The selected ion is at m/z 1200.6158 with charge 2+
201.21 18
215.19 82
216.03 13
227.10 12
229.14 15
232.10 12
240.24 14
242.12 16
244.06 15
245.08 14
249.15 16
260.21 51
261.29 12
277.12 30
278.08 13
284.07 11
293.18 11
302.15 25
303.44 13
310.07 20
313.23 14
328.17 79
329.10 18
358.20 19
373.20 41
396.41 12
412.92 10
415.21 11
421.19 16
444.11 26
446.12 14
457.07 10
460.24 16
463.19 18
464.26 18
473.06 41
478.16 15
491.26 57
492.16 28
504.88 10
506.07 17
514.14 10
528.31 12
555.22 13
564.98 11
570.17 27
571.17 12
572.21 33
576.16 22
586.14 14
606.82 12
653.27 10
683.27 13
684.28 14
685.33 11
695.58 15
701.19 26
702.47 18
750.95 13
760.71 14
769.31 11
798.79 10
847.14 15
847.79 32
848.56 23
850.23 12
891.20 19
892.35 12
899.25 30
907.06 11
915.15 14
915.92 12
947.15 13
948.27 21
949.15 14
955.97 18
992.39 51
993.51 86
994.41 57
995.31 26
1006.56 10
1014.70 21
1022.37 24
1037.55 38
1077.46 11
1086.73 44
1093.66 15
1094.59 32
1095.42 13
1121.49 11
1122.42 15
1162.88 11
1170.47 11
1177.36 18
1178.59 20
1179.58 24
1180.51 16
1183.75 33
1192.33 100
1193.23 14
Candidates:
#1 TLIYLSNKEEDTEYEQAILK, very strong, 99%
Chemical formula: C107H170N24O38
Monoisotopic mass: 2399.2108 Da
Precursor error: +2.6 ppm
Matched intensity: 32%
Cleavages seen: 11 of 19
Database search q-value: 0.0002
Order not shown by the fragments: T1-L2, S6-D11, E13-Y14, L19-K20
Fragment annotation:
215.19  b2
242.12  y2-H2O
260.21  y2
310.07  b3-H2O
328.17  b3
373.20  y3
444.11  y4
463.19  a4
491.26  b4
572.21  y5
701.19  y6
899.25  y15^2
993.51  y8
994.41  y8 iso1
1077.46  y9-NH3
1093.66  y18^2
1094.59  y9
1095.42  y9 iso1

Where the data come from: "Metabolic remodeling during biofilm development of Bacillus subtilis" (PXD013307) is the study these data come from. Organism: Bacillus subtilis subsp. subtilis NCIB 3610 = ATCC 6051 = DSM 10. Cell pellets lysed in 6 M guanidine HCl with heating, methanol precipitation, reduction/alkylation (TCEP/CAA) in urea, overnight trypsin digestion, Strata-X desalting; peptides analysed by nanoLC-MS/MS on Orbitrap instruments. Digested with trypsin. Fragmentation by HCD. MS2 resolution: low (0.5 m/z tolerance).